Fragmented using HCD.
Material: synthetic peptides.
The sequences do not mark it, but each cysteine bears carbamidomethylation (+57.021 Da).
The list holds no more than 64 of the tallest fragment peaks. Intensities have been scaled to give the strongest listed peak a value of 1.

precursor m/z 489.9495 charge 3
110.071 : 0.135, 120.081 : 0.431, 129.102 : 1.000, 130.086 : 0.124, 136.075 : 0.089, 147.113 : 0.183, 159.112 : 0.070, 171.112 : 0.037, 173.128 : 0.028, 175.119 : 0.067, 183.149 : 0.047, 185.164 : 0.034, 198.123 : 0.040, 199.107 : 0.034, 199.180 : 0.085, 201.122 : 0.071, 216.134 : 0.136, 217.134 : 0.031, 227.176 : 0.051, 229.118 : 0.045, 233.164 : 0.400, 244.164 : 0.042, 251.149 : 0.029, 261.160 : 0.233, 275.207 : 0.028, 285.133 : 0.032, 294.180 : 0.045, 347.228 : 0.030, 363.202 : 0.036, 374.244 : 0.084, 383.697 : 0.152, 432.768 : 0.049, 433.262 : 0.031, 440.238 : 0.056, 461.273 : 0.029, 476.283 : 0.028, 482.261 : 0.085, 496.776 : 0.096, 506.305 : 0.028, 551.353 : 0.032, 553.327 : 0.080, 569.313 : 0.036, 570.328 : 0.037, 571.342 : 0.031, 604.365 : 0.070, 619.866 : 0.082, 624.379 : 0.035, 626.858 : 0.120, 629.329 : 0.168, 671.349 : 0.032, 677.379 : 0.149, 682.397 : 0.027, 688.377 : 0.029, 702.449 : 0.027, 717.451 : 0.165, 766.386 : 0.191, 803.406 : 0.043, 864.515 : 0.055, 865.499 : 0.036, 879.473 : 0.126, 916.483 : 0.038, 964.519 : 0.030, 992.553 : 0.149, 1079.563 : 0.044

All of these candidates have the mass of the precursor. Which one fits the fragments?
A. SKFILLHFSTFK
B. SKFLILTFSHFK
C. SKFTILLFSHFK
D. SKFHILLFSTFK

A

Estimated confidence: very strong
Annotated peaks:
- y1-H2O, 129.10
- immonium F, 120.08
- internal FI-CO, 233.16
- internal FI, 261.16
- y6, 766.39
- y1, 147.11
- y5, 629.33
- y6^2, 383.70
- y8, 992.55
- b2, 216.13
- immonium H, 110.07
- y7, 879.47
- y1-NH3, 130.09
- y10^2, 626.86
- y8^2, 496.78
- internal IL-CO, 199.18
- y4, 482.26
- internal FIL, 374.24
- y9^2, 553.33
- y7^2, 440.24
- internal IL, 227.18
- y2, 294.18
- b2-H2O, 198.12
- b3, 363.20
- b2-NH3, 199.11
- internal HF, 285.13
- internal LH, 251.15
- b4, 476.28
- b6, 702.45
- y11-NH3^2, 682.40